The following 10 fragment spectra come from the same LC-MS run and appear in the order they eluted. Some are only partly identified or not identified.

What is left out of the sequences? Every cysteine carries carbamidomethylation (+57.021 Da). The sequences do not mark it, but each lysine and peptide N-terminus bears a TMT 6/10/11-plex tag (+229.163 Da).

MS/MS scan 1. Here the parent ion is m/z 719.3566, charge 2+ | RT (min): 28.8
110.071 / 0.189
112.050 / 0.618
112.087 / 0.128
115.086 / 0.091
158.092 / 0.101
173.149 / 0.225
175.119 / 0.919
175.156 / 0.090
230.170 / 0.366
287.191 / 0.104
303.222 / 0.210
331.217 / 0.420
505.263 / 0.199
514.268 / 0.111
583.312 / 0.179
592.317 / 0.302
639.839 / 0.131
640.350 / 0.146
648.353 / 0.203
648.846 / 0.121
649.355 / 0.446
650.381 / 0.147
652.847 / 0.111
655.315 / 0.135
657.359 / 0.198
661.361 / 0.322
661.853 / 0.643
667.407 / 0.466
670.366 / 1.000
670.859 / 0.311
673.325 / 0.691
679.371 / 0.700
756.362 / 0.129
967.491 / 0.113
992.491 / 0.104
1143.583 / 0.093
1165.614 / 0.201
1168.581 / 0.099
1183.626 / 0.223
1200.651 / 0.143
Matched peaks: y1 (175.119), y6 (673.325), b1 (331.217), y1-NH3 (158.092), y6-H2O (655.315), y7-H3PO4 (756.362), y9-H3PO4²⁺ (505.263), b4-H3PO4 (667.407), b9-H3PO4 (1165.614), b9-H3PO4²⁺ (583.312), a1 (303.222), p-H3PO4²⁺ (670.366), immonium R-NH3 (112.087), whole tag (230.170)
Leading candidate: TPRT[Phospho]PASQDR, probability 0.85
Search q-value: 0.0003
Organism: Homo sapiens

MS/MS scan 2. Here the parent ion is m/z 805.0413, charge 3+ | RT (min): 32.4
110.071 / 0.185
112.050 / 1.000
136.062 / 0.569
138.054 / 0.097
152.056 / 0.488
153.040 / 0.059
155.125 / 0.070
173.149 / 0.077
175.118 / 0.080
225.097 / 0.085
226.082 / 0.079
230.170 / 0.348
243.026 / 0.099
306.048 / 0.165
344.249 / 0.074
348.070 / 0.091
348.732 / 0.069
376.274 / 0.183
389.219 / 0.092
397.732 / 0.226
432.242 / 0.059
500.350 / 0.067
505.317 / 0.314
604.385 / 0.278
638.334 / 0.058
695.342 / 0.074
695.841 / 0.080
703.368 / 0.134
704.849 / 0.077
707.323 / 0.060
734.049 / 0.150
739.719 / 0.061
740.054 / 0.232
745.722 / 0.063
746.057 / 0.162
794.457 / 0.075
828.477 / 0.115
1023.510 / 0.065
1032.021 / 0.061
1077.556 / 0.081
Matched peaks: y1 (376.274), y2 (505.317), y3 (604.385), y5 (828.477), b4 (794.457), b4²⁺ (397.732), b4-NH3²⁺ (389.219), b5-H3PO4²⁺ (432.242), immonium H (110.071), whole tag (230.170)
Leading candidate: RRHDS[Phospho]VENS[Phospho]DSHVEK, probability 0.85 or RRHDS[Phospho]VENSDS[Phospho]HVEK, probability 0.05
The fragments leave the site open.
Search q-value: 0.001
Organism: Homo sapiens

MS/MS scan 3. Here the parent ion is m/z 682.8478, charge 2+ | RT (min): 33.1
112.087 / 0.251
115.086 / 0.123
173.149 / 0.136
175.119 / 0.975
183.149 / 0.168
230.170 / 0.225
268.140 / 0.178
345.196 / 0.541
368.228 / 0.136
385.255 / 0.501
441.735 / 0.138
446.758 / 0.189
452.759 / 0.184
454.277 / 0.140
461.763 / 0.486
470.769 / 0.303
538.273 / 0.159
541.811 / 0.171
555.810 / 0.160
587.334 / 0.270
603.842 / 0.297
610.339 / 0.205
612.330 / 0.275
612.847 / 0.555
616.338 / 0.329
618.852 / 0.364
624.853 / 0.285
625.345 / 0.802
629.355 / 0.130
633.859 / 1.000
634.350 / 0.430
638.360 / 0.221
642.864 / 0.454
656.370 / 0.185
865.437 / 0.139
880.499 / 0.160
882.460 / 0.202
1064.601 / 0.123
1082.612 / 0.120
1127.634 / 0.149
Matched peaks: y1 (175.119), y3 (385.255), b1 (345.196), b3 (629.355), y3-NH3 (368.228), y4-H3PO4 (454.277), y6-H3PO4 (638.360), y8-H3PO4²⁺ (461.763), b3-NH3 (612.330), b6-H3PO4 (882.460), b6-H3PO4²⁺ (441.735), p-H3PO4²⁺ (633.859), immonium R-NH3 (112.087), whole tag (230.170)
Leading candidate: DQRPSS[Phospho]PIR, probability 0.98
Organism: Homo sapiens

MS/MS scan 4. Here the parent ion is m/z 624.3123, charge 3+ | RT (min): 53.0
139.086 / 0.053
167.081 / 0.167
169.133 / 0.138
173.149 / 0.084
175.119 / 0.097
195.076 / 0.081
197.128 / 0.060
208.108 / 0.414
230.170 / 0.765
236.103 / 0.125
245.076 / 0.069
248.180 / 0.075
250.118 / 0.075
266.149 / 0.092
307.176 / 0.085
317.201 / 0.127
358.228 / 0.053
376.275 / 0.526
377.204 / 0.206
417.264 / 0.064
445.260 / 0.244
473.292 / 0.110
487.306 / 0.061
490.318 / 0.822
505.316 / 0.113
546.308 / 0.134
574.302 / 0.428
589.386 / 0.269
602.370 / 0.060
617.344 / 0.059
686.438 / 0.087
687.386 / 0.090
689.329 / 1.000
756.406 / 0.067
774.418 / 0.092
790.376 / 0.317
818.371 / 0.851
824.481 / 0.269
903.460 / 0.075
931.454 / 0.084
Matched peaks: y1 (376.275), y2 (490.318), y3 (589.386), y4 (686.438), b1 (317.201), b2 (445.260), b3 (574.302), b4 (689.329), b5 (818.371), b6 (931.454), y2-NH3 (473.292), a2 (417.264), a3 (546.308), a5 (790.376), a6 (903.460), PV-CO internal (169.133), PV internal (197.128), ED internal (245.076), whole tag (230.170)
Leading candidate: SQEDEISS[Phospho]PVNK, probability 0.80 or SQEDEIS[Phospho]SPVNK, probability 0.20
The fragments leave the site open.
Organism: Homo sapiens

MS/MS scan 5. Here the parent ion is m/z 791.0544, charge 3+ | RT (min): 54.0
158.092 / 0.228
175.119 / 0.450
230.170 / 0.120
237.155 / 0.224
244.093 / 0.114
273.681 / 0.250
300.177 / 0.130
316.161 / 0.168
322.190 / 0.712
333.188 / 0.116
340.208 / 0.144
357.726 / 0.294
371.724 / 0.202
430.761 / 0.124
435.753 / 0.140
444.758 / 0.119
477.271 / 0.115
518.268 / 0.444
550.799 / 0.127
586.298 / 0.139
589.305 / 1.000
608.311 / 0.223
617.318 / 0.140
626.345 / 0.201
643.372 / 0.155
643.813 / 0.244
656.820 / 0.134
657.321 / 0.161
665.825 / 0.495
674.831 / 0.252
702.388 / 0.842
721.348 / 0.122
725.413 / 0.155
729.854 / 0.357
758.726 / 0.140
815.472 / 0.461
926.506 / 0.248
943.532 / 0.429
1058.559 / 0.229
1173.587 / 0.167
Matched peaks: y1 (175.119), y3 (333.188), y5 (518.268), y6 (589.305), y7 (702.388), y8 (815.472), y9 (943.532), y10 (1058.559), y11 (1173.587), b2²⁺ (237.155), y1-NH3 (158.092), y3-NH3 (316.161), y9-NH3 (926.506), b4-H3PO4 (643.372), b4-H3PO4²⁺ (322.190), b5-H3PO4²⁺ (371.724), b6-H3PO4²⁺ (435.753), b8-H3PO4²⁺ (550.799), b9-H3PO4²⁺ (608.311), b10-H3PO4²⁺ (665.825), b11-H3PO4²⁺ (729.854), DQ internal (244.093), whole tag (230.170)
Leading candidate: SRTS[Phospho]VQTEDDQLIAGQSAR, probability 0.75 or SRT[Phospho]SVQTEDDQLIAGQSAR, probability 0.15 or S[Phospho]RTSVQTEDDQLIAGQSAR, probability 0.05
The fragments leave the site open.

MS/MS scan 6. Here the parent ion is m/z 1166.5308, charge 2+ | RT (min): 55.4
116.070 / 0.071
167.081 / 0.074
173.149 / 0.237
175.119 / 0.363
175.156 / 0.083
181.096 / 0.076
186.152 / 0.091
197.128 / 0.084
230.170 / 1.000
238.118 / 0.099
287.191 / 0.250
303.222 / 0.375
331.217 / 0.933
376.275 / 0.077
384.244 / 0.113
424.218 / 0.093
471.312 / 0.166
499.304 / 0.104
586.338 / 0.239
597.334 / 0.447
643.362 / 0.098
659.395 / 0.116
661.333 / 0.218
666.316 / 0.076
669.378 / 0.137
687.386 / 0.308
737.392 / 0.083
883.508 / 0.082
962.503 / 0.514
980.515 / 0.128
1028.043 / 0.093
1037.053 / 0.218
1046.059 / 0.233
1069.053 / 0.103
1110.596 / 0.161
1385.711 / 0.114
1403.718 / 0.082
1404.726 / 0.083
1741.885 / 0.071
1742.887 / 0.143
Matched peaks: y1 (175.119), y5 (661.333), b1 (331.217), b3 (499.304), b4 (586.338), b5 (687.386), b7 (883.508), y5-CH4SO (597.334), b5-H2O (669.378), b10-H3PO4 (1110.596), a1 (303.222), a3 (471.312), a5 (659.395), whole tag (230.170)
Leading candidate: TPASTPVSGT[Phospho]PQAS[Phospho]PM[Oxidation]IER, probability 0.55 or TPASTPVS[Phospho]GTPQAS[Phospho]PM[Oxidation]IER, probability 0.35
The fragments leave the site open.
Organism: Homo sapiens

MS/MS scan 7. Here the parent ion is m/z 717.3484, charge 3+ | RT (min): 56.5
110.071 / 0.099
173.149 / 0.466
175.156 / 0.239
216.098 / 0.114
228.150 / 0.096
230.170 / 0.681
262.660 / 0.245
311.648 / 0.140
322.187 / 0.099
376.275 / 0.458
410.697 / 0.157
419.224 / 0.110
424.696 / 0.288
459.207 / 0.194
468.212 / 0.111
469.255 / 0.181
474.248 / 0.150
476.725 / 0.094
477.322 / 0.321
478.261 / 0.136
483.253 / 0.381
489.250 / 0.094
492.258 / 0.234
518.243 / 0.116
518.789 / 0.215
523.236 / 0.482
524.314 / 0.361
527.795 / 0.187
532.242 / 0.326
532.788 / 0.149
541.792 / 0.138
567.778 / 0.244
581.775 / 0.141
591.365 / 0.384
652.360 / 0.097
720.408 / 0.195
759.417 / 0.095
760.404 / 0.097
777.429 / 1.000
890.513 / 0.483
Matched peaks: y1 (376.275), y2 (477.322), y3 (591.365), y4 (720.408), y5 (777.429), y6 (890.513), y5-H2O (759.417), y5-NH3 (760.404), b2-H3PO4²⁺ (228.150), b3-H3PO4²⁺ (311.648), b5-H3PO4²⁺ (424.696), b6-H3PO4²⁺ (468.212), b7-H3PO4²⁺ (532.242), b8-H3PO4²⁺ (581.775), SQ internal (216.098), whole tag (230.170)
Leading candidate: S[Phospho]RS[Phospho]PESQVIGENTK, probability 0.99
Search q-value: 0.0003
Organism: Homo sapiens

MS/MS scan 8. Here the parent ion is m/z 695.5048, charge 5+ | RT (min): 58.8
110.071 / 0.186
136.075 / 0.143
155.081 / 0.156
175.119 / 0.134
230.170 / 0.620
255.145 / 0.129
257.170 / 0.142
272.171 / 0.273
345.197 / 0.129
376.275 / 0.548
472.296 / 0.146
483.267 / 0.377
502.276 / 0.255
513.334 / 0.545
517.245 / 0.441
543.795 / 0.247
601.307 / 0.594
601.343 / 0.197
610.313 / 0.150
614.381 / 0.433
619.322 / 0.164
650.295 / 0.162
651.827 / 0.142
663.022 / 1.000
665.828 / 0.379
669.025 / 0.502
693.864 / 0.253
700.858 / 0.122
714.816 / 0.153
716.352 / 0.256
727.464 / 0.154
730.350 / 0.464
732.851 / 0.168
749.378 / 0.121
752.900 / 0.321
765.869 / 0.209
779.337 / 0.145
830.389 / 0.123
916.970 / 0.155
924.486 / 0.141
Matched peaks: y1 (376.275), y2 (513.334), y2²⁺ (257.170), y3 (614.381), y4 (727.464), b1 (345.197), b3 (517.245), b5²⁺ (502.276), b7²⁺ (650.295), b8²⁺ (714.816), b9²⁺ (779.337), y10-H3PO4²⁺ (732.851), b6-H3PO4²⁺ (543.795), b7-H3PO4²⁺ (601.307), b8-H3PO4²⁺ (665.828), b9-H3PO4²⁺ (730.350), b10-H3PO4²⁺ (765.869), b11-H3PO4²⁺ (830.389), GP internal (155.081), immonium H (110.071), immonium Y (136.075), whole tag (230.170)
Leading candidate: DGDEKT[Phospho]DEEAEGPYS[Phospho]DNEM[Oxidation]LTHK, probability 0.90 or DGDEKT[Phospho]DEEAEGPY[Phospho]SDNEM[Oxidation]LTHK, probability 0.05
The fragments leave the site open.
Organism: Homo sapiens

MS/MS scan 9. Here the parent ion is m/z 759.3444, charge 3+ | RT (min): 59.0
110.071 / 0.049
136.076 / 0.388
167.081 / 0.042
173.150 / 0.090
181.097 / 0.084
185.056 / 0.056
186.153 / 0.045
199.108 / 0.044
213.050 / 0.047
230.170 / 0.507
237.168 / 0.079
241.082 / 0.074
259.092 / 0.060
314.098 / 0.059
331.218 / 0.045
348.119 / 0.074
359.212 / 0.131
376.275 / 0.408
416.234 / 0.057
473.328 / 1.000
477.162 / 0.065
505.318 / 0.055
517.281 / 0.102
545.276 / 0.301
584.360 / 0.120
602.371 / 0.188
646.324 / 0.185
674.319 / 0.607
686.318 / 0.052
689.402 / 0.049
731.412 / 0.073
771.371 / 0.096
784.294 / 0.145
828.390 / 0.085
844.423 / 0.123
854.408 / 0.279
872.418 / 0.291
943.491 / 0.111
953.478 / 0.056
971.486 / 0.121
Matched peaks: y1 (376.275), y2 (473.328), y2²⁺ (237.168), y3 (602.371), y4 (731.412), b1 (359.212), b2 (416.234), b3 (545.276), b4 (674.319), b5 (771.371), b6 (872.418), b7 (971.486), y3-H2O (584.360), b6-H2O (854.408), b7-H2O (953.478), a1 (331.218), a3 (517.281), a4 (646.324), a6 (844.423), a7 (943.491), PT-H2O internal (181.097), PT internal (199.108), EE-H2O internal (241.082), EE internal (259.092), immonium Y (136.076), whole tag (230.170)
Leading candidate: EGEEPTVYS[Phospho]DEEEPK, probability 0.80 or EGEEPTVY[Phospho]SDEEEPK, probability 0.20
The fragments leave the site open.
Organism: Homo sapiens

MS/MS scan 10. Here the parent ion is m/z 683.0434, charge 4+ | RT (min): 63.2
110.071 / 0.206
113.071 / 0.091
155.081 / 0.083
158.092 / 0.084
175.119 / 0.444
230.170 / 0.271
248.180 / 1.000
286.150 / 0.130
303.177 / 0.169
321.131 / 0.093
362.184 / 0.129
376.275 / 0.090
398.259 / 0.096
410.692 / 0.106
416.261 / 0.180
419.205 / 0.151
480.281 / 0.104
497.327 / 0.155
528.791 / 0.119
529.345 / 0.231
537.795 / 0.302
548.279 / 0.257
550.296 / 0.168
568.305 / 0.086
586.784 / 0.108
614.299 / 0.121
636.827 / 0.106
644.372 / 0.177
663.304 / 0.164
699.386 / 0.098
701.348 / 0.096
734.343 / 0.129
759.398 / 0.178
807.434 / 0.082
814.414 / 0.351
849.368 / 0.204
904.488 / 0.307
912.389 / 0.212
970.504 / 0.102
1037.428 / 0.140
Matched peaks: y1 (175.119), y2 (303.177), y3 (416.261), y4 (529.345), y5 (644.372), y6 (759.398), b6²⁺ (586.784), y1-NH3 (158.092), y2-NH3 (286.150), b5-H3PO4²⁺ (480.281), b6-H3PO4²⁺ (537.795), whole tag (230.170)
Leading candidate: KTS[Phospho]SDDES[Phospho]EEDEDDLLQR, probability 0.35 or KTSS[Phospho]DDES[Phospho]EEDEDDLLQR, probability 0.30 or KT[Phospho]SSDDES[Phospho]EEDEDDLLQR, probability 0.25
The fragments leave the site open.
Organism: Homo sapiens

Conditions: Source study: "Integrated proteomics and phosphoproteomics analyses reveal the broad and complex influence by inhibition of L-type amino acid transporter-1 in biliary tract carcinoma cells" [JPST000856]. Sample: Homo sapiens. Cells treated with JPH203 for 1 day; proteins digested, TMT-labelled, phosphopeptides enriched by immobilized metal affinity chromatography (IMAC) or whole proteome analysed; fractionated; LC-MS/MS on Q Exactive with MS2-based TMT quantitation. Experimental condition: strain: HuCCT1; material: biliary tract cancer cells; extract: IMAC phosphopeptide enrichment. Peptides were generated by digestion with trypsin. MS/MS acquired on Q Exactive.